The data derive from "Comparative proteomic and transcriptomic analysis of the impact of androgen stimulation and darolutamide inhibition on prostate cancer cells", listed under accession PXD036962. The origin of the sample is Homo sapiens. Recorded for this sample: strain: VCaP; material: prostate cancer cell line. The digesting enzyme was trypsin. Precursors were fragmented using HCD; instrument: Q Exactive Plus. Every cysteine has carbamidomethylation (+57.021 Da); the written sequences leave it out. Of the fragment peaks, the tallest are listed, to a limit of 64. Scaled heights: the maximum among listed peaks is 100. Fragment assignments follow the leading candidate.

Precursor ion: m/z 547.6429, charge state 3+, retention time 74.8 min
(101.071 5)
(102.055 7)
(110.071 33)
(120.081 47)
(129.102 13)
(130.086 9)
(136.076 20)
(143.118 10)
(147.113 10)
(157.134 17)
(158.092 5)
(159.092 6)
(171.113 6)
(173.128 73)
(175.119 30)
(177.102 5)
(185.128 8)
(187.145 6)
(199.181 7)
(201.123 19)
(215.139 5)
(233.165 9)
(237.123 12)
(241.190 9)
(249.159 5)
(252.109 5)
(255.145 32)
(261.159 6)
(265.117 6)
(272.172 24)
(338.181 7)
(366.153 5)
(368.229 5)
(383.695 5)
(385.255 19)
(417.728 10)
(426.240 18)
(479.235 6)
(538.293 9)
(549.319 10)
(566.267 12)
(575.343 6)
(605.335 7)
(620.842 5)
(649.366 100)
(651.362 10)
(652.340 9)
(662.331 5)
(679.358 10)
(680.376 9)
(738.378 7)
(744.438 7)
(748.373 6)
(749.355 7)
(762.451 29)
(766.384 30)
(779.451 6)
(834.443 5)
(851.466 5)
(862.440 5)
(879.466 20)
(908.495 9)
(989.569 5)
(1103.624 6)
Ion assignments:
* 649.37 = y5
* 173.13 = a2
* 110.07 = immonium H
* 255.15 = y2-NH3
* 766.38 = b7
* 175.12 = y1
* 762.45 = y6
* 272.17 = y2
* 136.08 = immonium Y
* 879.47 = b8
* 201.12 = b2
* 385.26 = y3
* 237.12 = internal TY-CO
* 538.29 = b5
* 652.34 = b6
* 338.18 = internal SLH
* 744.44 = y6-H2O
* 749.36 = b7-NH3
* 187.15 = internal LT-CO
* 1103.62 = y9
* 265.12 = internal TY
* 748.37 = b7-H2O
* 479.24 = internal LHNN
* 862.44 = b8-NH3
* 366.15 = internal HNN
* 158.09 = y1-NH3
* 620.84 = y10++
* 383.70 = b7++
* 252.11 = internal HN
* 368.23 = y3-NH3
* 989.57 = y8
* 215.14 = internal LT
Best hit: SLSLHNNLLTYLPR 0.99
PTMs: none
Formula: C74H121N21O21
Calculated mass: 1639.9046 Da
Error: +1.4 ppm
Share of listed intensity explained: 64%
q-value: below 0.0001
Source protein: Leucine-rich repeat-containing protein 58 (LRRC58, Q96CX6)
Neutral mass: 1639.907 Da